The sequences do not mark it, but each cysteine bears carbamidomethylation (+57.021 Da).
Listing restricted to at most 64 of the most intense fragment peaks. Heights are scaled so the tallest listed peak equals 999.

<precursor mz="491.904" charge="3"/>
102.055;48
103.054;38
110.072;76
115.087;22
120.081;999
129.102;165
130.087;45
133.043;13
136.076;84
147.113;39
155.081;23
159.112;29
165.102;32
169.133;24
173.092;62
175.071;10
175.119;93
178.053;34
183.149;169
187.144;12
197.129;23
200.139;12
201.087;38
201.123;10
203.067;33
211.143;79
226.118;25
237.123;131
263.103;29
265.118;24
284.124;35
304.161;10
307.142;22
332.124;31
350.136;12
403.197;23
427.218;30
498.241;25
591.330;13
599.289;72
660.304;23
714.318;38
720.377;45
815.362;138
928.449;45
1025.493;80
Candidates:
  FN(+0.98)SVPLTDTGHER - confident
Monoisotopic mass: 1472.6896 Da
Explained intensity: 67%
Neutral mass: 1472.690 Da
Ion assignments:
immonium E: 102.055
immonium H: 110.072
immonium F: 120.081
VP-CO internal: 169.133
N(+0.98)S-CO internal: 175.071
y1: 175.119
PL-CO internal: 183.149
VP internal: 197.129
N(+0.98)S internal: 203.067
PL internal: 211.143
b2: 263.103
y2: 304.161
b3-H2O: 332.124
b3: 350.136
PLTD internal: 427.218
y4: 498.241
y5: 599.289
y6: 714.318
y7: 815.362
y8: 928.449
y9: 1025.493

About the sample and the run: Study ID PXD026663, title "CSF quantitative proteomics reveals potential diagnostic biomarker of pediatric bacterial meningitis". The sample under study is from Homo sapiens. Label-free proteomics of cerebrospinal fluid from children with bacterial meningitis, viral meningitis and non-infected hospital controls. The aim is to find proteins that distinguish bacterial meningitis from the other groups as diagnostic biomarkers. Enzyme used for proteolysis: trypsin. The measurements were made on Q Exactive. Note that fragments of known charge are reported as if singly charged.